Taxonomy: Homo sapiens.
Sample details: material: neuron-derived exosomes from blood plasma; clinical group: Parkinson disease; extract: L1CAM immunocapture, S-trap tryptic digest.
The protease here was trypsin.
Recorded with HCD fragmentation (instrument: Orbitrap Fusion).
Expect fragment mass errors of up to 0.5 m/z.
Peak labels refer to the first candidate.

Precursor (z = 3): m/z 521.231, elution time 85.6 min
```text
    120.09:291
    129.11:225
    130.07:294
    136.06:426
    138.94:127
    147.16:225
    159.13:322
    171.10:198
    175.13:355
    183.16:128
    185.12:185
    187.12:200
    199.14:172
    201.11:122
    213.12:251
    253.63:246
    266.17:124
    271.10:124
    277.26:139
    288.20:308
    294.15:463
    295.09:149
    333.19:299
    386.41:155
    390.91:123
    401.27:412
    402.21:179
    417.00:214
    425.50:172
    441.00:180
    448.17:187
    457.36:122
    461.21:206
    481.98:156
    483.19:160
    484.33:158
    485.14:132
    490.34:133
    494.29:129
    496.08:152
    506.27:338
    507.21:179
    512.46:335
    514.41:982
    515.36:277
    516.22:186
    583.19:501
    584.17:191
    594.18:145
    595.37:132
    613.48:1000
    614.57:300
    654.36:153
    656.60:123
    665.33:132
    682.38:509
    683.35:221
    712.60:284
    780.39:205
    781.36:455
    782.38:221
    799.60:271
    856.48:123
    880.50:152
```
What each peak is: y1 +K = 147.16; y2 +W = 333.19; y3 +N[+0.9840] = 448.17; y5 +WM[+15.9949] = 781.36; y6 +V = 880.50; y6++ = 441.00; y7++ +V = 490.34; b6 = 583.19; b7 +V = 682.38; y1-H2O = 129.11; y1-NH3 = 130.07; imm W = 159.13; b6 isotope = 584.17; b7 isotope = 683.35; y5 isotope = 782.38
What it could be:
#1 HGTDDGVVWM[+15.9949]N[+0.9840]WK (98%)
Elemental formula: C69H96N18O22S
Theoretical neutral mass: 1560.6667 Da
Share of listed intensity explained: 26%
Observed mass: 1560.671 Da